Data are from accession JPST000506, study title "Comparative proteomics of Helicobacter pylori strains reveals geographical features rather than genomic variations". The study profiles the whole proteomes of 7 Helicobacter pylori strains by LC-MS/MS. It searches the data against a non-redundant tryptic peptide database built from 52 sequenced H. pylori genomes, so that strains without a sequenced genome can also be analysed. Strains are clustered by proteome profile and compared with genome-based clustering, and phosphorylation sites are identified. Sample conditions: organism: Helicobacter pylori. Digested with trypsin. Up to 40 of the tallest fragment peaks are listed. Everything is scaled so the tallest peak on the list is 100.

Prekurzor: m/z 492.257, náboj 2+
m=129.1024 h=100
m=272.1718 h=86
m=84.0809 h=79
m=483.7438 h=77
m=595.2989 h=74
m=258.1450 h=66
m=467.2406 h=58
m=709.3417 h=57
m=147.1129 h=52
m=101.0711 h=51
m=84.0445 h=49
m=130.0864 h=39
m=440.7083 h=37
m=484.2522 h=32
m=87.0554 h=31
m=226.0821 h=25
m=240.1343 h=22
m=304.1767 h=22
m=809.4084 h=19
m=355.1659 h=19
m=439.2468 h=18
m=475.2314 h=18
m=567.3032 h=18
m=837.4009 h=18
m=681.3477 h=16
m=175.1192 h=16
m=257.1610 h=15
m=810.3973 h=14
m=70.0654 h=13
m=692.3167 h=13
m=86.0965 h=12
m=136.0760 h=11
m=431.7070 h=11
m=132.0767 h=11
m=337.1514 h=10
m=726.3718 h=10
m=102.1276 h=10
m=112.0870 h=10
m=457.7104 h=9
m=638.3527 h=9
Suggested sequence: RFYQNQK
How sure: 99%
Elemental formula: C44H66N14O12
Monoisotopic mass: 982.4985 Da
Explained intensity: 71%
Bonds covered: 5 of 6
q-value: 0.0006
Observed mass: 982.499 Da
Stretches of unproven order: R1-F2
Ions assigned:
immonium Q-17 84.0445
immonium K-17 84.0809
immonium N 87.0554
immonium Q 101.0711
immonium R-17 112.0870
y1-18 129.1024
y1-17 130.0864
immonium Y 136.0760
y1 147.1129
y2-18 257.1610
y2-17 258.1450
b2 304.1767
a3 439.2468
b3 467.2406
p-17^2 483.7438
a4 567.3032
b4 595.2989
a5 681.3477
b5-17 692.3167
b5 709.3417
a6 809.4084
b6 837.4009